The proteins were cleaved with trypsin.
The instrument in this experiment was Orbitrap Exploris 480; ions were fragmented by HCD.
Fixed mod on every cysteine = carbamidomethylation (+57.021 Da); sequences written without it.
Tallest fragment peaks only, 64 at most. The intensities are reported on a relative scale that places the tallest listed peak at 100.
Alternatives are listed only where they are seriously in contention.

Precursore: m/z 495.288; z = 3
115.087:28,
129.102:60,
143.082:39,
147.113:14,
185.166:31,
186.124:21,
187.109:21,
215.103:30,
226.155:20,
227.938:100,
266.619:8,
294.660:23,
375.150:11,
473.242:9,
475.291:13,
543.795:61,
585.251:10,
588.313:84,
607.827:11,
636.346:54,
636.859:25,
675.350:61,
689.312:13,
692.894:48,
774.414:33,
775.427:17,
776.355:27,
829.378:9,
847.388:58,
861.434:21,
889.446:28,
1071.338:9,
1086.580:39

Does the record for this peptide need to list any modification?
Negative.

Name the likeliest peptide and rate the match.
VLGKPKQEELNTK
Reliability: almost certain

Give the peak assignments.
m/z 543.80: y9^2
m/z 129.10: y1-H2O
m/z 636.35: y11^2
m/z 692.89: y12^2
m/z 1086.58: y9
m/z 185.17: a2
m/z 861.43: y7
m/z 147.11: y1
m/z 475.29: y4

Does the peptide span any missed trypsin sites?
1 in total, after K6.

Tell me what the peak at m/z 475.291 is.
That peak, m/z 475.291, is y4: the last 4 residues (LNTK), charge 1+.